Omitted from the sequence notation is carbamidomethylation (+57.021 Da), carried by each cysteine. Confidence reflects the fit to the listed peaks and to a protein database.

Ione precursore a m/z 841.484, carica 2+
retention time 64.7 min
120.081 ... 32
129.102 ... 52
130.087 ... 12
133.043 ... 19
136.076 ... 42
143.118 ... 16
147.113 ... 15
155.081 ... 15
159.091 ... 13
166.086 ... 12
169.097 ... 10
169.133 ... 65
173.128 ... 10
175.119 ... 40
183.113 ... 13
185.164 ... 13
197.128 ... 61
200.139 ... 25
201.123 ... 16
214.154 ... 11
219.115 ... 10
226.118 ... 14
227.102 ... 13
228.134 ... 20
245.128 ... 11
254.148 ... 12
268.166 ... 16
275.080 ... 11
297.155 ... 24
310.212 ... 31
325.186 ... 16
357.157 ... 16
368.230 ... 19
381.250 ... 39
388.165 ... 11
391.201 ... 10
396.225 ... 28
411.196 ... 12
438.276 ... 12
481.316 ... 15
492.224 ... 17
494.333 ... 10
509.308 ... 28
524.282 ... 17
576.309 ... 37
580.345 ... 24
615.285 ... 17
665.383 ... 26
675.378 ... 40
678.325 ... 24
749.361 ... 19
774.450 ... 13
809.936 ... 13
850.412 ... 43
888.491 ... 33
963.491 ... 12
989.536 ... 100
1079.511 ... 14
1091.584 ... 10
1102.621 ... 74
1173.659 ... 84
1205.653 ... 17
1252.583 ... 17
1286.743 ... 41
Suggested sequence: AGAPVLAITNVVGSSVAR (near certain)
Formula: C73H128N22O23
Calculated monoisotopic mass: 1680.9523 Da
Share of listed intensity explained: 46%
Marked peaks:
* 175.119 = y1
* 576.309 = y6
* 675.378 = y7
* 774.450 = y8
* 888.491 = y9
* 989.536 = y10
* 1102.621 = y11
* 1173.659 = y12
* 1286.743 = y13
* 297.155 = b4
* 396.225 = b5
* 509.308 = b6
* 580.345 = b7
* 368.230 = a5
* 481.316 = a6
* 226.118 = int GAP
* 268.166 = int APV
* 310.212 = int PVL
* 325.186 = int GAPV
* 381.250 = int APVL
* 494.333 = int PVLAI

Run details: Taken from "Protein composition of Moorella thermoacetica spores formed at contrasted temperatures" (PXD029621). Sample organism: Moorella thermoacetica ATCC 39073. Experimental condition: strain: ATCC 39073; material: spores; treatment: sporulation at 55 °C; medium: meat liver agar; extract: total spore protein extract. Proteins were proteolysed with trypsin. Fragmentation by HCD; spectra measured on Exactive Plus.